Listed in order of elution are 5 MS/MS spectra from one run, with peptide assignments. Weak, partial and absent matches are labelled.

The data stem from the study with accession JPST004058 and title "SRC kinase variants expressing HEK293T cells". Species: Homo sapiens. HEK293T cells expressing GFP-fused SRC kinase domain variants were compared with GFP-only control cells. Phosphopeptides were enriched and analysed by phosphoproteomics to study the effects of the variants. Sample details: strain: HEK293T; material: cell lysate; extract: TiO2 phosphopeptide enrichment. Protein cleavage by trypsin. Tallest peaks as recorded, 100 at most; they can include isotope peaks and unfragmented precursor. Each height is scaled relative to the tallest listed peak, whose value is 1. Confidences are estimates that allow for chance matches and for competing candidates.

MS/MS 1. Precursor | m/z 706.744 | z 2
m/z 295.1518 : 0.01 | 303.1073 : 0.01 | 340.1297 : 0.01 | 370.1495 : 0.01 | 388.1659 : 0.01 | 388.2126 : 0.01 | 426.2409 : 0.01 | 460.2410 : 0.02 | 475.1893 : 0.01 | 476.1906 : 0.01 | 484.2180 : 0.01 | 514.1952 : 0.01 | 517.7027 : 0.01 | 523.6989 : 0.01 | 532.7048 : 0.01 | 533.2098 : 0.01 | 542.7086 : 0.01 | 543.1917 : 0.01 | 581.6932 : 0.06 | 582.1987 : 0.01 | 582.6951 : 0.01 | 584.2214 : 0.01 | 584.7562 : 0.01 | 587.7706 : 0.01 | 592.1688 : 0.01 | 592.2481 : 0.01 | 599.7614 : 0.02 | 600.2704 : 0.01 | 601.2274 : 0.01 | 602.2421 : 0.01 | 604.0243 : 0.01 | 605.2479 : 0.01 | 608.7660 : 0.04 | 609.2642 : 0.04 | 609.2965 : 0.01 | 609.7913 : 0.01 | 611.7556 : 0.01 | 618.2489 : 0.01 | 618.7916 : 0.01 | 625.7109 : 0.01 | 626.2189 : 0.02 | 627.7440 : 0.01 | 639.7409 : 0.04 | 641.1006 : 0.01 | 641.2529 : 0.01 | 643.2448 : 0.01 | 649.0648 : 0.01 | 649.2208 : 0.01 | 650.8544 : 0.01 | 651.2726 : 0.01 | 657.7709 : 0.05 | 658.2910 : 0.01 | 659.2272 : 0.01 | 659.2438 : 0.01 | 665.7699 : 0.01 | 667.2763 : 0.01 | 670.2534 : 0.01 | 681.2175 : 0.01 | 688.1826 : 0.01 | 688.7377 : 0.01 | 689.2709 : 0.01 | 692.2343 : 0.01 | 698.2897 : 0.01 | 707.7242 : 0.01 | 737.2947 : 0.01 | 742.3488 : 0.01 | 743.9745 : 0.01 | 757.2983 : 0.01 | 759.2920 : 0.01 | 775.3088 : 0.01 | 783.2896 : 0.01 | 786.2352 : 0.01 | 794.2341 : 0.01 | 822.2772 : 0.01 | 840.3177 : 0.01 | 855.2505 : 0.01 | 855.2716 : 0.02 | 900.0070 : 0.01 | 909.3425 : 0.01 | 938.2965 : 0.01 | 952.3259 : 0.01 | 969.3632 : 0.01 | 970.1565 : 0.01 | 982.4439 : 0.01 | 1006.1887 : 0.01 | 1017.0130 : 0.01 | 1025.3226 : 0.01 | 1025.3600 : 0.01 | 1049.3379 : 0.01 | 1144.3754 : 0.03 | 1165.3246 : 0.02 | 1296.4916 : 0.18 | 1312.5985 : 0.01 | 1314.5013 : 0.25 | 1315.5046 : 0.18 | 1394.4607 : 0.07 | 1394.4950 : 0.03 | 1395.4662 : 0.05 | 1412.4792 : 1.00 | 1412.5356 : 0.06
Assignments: 370.1495: b3-H2O; 388.1659: b3; 460.2410: y4; 514.1952: b5-H3PO4; 532.7048: y10-H3PO4^2+; 533.2098: y10-H3PO4^2+ isotope; 581.6932: y10^2+; 582.1987: y10^2+ isotope; 582.6951: y10^2+ 2nd isotope; 601.2274: b6-H3PO4; 783.2896: y7-H2O; 786.2352: b7; 840.3177: y8-H2O; 855.2716: b8-H3PO4; 952.3259: b9-H3PO4; 1025.3226: y9; 1144.3754: y10-H2O; 1165.3246: b10; 1412.4792: precursor
Best candidate: YSHS[Phospho]GSSS[Phospho]PDTK
Estimated confidence: 40%
Next best: YSHSGS[Phospho]SS[Phospho]PDTK (prob. 15%); YSHSGSS[Phospho]S[Phospho]PDTK (prob. 15%); YSHS[Phospho]GSS[Phospho]SPDTK (prob. 10%); something unlisted (prob. 20%)

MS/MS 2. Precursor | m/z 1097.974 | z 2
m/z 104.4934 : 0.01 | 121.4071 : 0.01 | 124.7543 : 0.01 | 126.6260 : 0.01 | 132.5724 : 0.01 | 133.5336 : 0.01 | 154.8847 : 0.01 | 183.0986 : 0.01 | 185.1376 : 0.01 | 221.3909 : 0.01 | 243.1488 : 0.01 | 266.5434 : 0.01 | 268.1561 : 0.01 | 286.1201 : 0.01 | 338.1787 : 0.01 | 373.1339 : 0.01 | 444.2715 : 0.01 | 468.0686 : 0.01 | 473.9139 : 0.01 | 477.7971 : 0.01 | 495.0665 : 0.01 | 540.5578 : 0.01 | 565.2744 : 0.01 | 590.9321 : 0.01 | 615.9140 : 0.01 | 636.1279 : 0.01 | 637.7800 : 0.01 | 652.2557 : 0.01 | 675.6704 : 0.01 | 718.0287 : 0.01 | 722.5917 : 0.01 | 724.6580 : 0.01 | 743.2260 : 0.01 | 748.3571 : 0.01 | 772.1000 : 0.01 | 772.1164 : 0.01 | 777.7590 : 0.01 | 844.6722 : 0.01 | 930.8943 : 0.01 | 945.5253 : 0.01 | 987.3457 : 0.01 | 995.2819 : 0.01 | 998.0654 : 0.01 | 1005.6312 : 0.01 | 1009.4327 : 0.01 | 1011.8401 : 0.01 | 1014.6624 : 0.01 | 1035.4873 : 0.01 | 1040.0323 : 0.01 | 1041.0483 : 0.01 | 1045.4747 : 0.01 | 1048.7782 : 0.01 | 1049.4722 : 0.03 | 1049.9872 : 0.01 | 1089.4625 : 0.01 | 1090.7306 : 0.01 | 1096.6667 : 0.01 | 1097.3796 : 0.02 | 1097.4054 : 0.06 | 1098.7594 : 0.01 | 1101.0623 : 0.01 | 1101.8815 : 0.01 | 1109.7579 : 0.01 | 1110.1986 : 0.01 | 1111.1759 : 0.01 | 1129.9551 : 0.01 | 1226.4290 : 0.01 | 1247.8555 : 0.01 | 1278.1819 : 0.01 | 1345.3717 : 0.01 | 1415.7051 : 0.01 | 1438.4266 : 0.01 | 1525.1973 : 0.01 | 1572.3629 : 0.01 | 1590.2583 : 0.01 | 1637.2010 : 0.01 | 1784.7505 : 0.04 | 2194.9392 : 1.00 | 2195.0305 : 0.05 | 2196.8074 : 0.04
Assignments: 565.2744: b8; 748.3571: y8; 1035.4873: b14; 1089.4625: precursor-NH3^2+; 1784.7505: y20; 2194.9392: precursor
Best candidate: GGPGAAPGGASPASSS[Phospho]SAASSPSSGR
Estimated confidence: 20%
Next best: GGPGAAPGGASPASSSS[Phospho]AASSPSSGR (prob. 15%); GGPGAAPGGASPASS[Phospho]SSAASSPSSGR (prob. 15%); something unlisted (prob. 50%)

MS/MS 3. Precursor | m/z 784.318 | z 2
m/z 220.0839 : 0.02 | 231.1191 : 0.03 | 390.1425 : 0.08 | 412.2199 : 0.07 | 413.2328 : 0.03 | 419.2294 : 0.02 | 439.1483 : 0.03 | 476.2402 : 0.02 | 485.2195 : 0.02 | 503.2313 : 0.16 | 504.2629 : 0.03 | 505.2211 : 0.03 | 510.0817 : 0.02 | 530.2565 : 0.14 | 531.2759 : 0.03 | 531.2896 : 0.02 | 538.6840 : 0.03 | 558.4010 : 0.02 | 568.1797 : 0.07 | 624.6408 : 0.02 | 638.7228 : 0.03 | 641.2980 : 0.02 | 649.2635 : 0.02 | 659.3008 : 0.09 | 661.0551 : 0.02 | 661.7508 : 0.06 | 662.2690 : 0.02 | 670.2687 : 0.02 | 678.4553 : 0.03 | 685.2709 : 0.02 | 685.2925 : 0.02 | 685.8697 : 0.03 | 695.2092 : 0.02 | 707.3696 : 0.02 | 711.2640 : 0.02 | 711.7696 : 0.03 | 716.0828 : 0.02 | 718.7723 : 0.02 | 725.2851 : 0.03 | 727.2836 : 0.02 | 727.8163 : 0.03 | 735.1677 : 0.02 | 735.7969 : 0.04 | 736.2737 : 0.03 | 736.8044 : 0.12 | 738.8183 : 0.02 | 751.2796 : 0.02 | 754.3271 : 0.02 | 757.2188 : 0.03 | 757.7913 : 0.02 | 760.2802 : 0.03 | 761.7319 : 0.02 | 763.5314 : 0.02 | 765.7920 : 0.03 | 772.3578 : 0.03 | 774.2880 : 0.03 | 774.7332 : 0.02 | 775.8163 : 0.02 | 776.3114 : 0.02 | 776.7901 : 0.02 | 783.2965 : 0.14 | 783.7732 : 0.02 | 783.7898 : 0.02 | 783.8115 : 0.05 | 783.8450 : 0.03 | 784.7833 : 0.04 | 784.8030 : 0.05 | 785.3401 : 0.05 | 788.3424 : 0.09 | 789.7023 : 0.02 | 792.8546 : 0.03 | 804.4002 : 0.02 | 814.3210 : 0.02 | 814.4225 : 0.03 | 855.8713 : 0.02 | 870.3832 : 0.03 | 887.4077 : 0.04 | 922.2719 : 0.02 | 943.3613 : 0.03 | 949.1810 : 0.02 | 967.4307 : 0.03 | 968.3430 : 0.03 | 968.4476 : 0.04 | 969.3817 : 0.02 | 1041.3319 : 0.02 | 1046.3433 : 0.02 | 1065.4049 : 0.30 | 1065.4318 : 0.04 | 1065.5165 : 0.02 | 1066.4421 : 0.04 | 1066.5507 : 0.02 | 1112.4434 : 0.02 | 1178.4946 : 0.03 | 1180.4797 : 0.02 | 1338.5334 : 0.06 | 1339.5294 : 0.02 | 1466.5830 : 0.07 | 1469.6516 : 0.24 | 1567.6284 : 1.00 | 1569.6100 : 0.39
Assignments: 390.1425: b3; 485.2195: b4-H2O; 503.2313: b4; 662.2690: b11-H3PO4^2+; 711.2640: b11^2+; 711.7696: b11^2+ isotope; 725.2851: y11-NH3^2+; 775.8163: precursor-NH3^2+; 776.3114: precursor-NH3^2+ isotope; 870.3832: y7-H3PO4; 967.4307: y8-H3PO4; 968.3430: y7; 1065.4049: y8; 1178.4946: y9; 1338.5334: y10; 1339.5294: y10 isotope; 1466.5830: y11; 1567.6284: precursor
Best candidate: TQC[Carbamidomethyl]IPY[Phospho]S[Phospho]PKGEK
Estimated confidence: 99%
Next best: none in contention
Order not shown by the fragments: Y6-E11

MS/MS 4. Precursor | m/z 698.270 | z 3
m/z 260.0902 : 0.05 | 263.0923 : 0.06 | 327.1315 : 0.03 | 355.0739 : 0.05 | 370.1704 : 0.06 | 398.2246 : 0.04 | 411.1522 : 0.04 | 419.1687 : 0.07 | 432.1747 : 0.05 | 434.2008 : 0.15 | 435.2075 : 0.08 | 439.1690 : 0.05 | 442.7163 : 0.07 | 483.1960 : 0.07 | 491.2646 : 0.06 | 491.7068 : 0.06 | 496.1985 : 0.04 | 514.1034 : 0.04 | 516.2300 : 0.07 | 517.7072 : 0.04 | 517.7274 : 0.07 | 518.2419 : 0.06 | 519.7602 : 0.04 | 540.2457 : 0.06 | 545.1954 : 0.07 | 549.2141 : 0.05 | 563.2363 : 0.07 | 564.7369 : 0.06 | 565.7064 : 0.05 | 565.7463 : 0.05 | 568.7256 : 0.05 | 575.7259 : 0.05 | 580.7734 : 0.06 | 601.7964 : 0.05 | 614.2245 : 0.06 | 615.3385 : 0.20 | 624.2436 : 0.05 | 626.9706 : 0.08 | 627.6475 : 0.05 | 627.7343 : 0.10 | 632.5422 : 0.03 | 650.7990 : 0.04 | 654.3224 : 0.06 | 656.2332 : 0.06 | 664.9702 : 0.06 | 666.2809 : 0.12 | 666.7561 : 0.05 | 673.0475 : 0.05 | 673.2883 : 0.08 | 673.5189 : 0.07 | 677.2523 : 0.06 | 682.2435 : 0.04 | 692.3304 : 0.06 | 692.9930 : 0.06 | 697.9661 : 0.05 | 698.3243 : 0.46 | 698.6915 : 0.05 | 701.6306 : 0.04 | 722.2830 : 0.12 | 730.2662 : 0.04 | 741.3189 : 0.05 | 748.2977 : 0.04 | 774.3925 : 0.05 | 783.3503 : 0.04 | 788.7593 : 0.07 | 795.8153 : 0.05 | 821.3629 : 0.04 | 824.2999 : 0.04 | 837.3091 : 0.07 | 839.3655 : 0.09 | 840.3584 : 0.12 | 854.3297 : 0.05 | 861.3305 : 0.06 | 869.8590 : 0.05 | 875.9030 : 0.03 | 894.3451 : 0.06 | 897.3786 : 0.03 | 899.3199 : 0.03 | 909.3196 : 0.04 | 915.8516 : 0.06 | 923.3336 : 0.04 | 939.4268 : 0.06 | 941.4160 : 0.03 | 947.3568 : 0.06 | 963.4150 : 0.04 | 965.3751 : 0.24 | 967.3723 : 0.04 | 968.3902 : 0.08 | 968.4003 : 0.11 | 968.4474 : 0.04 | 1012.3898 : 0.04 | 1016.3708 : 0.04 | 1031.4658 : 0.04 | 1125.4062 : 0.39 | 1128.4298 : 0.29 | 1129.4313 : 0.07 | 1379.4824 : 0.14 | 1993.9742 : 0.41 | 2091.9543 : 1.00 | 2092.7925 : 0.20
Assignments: 370.1704: b7-H3PO4^2+; 419.1687: b7^2+; 434.2008: b9-H3PO4^2+; 483.1960: b9^2+; 496.1985: b4; 514.1034: internal-C[Carbamidomethyl]EGS[Phospho]; 615.3385: y5; 627.7343: b11^2+; 656.2332: b12^2+; 677.2523: y12-H2O^2+; 722.2830: b6; 795.8153: b15-H3PO4^2+; 821.3629: y7-H2O; 837.3091: b7; 839.3655: y7; 894.3451: b8; 909.3196: b16^2+; 947.3568: b9-H2O; 965.3751: b9; 968.4003: y8; 1125.4062: b10; 1128.4298: y9; 1129.4313: y9 isotope; 2092.7925: precursor
Best candidate: TRGT[Phospho]PEDGAC[Carbamidomethyl]EGS[Phospho]PLEEK
Estimated confidence: 70%
Next best: T[Phospho]RGTPEDGAC[Carbamidomethyl]EGS[Phospho]PLEEK (prob. 30%)

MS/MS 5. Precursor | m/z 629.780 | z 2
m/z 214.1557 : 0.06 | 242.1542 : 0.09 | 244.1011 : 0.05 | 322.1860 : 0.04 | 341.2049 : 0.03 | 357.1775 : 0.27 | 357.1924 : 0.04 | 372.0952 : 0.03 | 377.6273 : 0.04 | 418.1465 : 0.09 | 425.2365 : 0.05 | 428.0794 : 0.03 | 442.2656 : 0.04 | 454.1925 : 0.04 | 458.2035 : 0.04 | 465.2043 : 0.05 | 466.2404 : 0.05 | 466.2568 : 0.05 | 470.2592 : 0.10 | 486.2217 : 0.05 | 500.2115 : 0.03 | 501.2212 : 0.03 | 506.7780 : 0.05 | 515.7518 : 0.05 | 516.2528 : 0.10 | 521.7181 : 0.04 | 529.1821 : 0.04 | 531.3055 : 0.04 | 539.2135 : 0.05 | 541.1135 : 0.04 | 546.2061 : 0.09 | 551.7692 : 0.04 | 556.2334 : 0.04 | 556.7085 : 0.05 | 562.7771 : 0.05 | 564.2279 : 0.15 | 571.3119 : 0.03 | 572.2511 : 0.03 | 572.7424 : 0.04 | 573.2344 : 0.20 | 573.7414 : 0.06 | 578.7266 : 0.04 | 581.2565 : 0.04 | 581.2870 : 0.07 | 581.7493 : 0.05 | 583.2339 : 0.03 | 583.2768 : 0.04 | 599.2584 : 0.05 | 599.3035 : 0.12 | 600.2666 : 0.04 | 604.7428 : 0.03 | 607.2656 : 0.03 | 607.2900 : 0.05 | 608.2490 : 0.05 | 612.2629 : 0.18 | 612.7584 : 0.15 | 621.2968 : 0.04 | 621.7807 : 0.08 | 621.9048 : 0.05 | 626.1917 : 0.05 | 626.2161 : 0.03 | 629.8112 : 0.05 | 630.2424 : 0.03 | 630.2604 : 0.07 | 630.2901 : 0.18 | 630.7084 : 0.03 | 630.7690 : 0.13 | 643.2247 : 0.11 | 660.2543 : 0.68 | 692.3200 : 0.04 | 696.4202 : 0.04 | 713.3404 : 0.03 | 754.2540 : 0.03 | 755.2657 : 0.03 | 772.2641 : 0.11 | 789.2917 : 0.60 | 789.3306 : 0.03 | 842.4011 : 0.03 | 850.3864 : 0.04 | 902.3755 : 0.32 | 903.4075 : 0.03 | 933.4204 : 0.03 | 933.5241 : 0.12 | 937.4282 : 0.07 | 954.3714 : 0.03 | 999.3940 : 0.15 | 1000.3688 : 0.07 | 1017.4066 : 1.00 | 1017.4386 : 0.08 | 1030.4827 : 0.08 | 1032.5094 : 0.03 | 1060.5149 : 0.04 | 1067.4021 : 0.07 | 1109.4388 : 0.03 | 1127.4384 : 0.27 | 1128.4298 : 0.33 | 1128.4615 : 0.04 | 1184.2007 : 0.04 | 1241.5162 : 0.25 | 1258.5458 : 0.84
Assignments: 214.1557: a2; 242.1542: b2; 357.1775: b3; 372.0952: internal-QY[Phospho]; 418.1465: y2; 442.2656: a4; 470.2592: b4; 486.2217: internal-QDLE; 529.1821: y3-NH3; 546.2061: y3; 564.2279: y8-H2O^2+; 571.3119: a5; 573.2344: y8^2+; 573.7414: y8^2+ isotope; 581.2870: b5-H2O; 599.3035: b5; 643.2247: y4-NH3; 660.2543: y4; 713.3404: b6; 772.2641: y5-NH3; 789.2917: y5; 902.3755: y6; 999.3940: y7-H2O; 1000.3688: y7-NH3; 1017.4066: y7; 1067.4021: b8-NH3; 1127.4384: y8-H2O; 1128.4298: y8-NH3; 1258.5458: precursor
Best candidate: LQDLENQY[Phospho]R
Estimated confidence: 99%
Next best: none in contention
Order not shown by the fragments: Y8-R9